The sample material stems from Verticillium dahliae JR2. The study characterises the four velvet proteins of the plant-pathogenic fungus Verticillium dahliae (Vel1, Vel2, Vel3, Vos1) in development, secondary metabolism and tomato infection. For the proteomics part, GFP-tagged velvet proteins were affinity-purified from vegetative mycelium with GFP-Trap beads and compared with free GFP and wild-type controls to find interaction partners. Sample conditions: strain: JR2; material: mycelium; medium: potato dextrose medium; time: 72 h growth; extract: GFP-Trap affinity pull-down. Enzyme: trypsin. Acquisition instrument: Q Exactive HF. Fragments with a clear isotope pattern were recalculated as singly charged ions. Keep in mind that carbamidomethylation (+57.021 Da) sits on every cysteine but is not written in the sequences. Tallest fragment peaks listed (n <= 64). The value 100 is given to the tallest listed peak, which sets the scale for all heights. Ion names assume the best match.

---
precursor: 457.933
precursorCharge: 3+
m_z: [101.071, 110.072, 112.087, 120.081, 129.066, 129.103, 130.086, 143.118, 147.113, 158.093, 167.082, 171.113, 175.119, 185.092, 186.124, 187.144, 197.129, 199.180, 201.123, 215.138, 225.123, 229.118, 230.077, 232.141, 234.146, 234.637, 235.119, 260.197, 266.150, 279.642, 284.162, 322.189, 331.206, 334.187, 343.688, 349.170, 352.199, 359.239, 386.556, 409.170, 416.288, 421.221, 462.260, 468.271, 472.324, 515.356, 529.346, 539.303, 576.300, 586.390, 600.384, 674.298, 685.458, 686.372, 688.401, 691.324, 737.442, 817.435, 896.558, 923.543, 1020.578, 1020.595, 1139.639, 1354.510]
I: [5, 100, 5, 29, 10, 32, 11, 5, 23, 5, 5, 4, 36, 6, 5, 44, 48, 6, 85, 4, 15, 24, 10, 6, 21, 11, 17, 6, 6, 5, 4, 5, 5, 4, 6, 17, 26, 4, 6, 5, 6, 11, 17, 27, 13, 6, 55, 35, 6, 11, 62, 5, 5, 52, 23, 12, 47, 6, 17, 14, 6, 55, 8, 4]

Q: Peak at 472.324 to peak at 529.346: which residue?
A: The difference is 57.022, which corresponds to glycine (G), residue mass 57.021.

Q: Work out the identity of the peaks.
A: y_1 (175.119), y_3 (359.239), y_4 (472.324), y_5 (529.346), y_6 (600.384), y_7 (737.442), y_9 (923.543), y_10 (1020.595), y_11+++ (386.556), b_2 (215.138), b_3 (352.199), y_1-NH3 (158.093), y_11-H2O (1139.639), b_2-H2O (197.129), b_3-H2O (334.187), a_2 (187.144), int(AG-CO) (101.071), int(AG) (129.066), int(GI-CO) (143.118), int(PS-H2O) (167.082), int(GI) (171.113), int(PS) (185.092), int(HP) (235.119), int(PSV-H2O) (266.150), int(PSV) (284.162), int(HPSV) (421.221), immonium H (110.072), immonium R-NH3 (112.087)

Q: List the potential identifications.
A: {"TLHPSVHAGILAR": "confident"}